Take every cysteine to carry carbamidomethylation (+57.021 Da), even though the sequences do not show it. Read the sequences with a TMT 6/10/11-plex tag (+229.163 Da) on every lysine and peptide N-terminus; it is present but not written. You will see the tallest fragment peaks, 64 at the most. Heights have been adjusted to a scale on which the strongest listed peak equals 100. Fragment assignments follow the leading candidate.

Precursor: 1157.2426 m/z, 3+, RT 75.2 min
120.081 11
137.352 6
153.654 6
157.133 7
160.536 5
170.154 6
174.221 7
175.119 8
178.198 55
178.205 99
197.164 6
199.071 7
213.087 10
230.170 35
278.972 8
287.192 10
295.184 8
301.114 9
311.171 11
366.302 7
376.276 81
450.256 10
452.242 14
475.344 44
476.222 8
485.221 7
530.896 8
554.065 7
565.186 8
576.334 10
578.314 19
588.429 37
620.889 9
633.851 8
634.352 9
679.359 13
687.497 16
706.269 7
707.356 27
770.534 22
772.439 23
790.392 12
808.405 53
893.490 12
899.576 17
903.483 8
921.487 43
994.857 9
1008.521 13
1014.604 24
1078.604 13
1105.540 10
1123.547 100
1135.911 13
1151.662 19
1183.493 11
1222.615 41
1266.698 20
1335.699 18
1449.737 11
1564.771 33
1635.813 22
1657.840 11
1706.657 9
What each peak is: 1123.55: b8+ | 376.28: y1+ | 808.41: b5+ | 475.34: y2+ | 921.49: b6+ | 1222.62: b9+ | 588.43: y3+ | 230.17: tag ion | 1564.77: b12+ | 707.36: b4+ | 1014.60: y7-CH4SO+ | 770.53: y5-CH4SO+ | 1635.81: b13+ | 1266.70: y9-CH4SO+ | 578.31: b3+ | 1151.66: y8-CH4SO+ | 1335.70: b10+ | 899.58: y6-CH4SO+ | 687.50: y4+ | 679.36: a4+ | 1008.52: b7+ | 1078.60: y7+ | 1135.91: precursor-CH4SO+++ | 893.49: a6+ | 790.39: b5-H2O+ | 120.08: immonium F | 1449.74: b11+ | 450.26: b2+ | 287.19: b1+ | 1105.54: b8-H2O+ | 301.11: internal NDA | 903.48: b6-H2O+
Sequences that fit:
1. GYQETISDVLNDAIFDEDHDEM[Oxidation]VIVK, 99%
Mods: oxidation on M22
Molecular formula: C146[13C]8H239N33[15N]2O53S
Calculated mass: 3468.7012 Da
Error: +1.4 ppm
Share of listed intensity explained: 66%
Protein match: GTP cyclohydrolase 1 (Gch1, Q05915)
Protein positions: 99-124
Protein's organism: Mus musculus
Measured neutral mass: 3468.706 Da
Stretches of unproven order: I14-H19, D20-M22

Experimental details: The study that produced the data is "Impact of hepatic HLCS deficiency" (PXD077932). Origin (species): Mus musculus. Recorded for this sample: run type: fraction series; material: liver; genotype: Hlcs floxed; time: 24 h fasted; tmt mix: eGFP-injected control and iCre-injected Hlcs liver knockout; fraction: 16. The digest was prepared with trypsin. For these measurements the instrument was Orbitrap Fusion Lumos and fragmentation was done by HCD.